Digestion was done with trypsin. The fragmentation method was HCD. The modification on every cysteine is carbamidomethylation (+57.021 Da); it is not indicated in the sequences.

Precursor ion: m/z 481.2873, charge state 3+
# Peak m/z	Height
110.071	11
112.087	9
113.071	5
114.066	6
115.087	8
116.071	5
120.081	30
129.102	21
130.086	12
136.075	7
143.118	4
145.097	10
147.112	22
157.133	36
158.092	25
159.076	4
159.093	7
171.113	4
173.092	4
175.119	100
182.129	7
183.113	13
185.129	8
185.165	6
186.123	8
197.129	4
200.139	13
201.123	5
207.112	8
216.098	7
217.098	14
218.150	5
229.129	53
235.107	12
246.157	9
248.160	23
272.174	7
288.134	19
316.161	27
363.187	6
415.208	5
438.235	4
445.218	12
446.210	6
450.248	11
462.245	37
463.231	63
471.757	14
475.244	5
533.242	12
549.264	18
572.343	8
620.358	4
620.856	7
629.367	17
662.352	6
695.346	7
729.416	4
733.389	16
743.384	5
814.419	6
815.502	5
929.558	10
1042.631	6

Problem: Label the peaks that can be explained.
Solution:
y1 +K: 147.112
y2 +T: 248.160
y7: 815.502
y8 +N: 929.558
y9 +L: 1042.631
y10^2 +T: 572.343
y11^2 +N: 629.367
b2 +AI: 185.129
y1-18: 129.102
y1-17: 130.086
y2-17^2: 116.071
y11-18^2: 620.358
y11-17^2: 620.856
a2: 157.133
imm. R-17: 112.087

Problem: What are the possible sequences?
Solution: AINTLNGLRLQTK
Match probability: 99%
Probably mixed in: QVALWDTK, charge 2, m/z 480.76; its peaks: y3 363.187, y4 549.264, y5 662.352, y6 733.389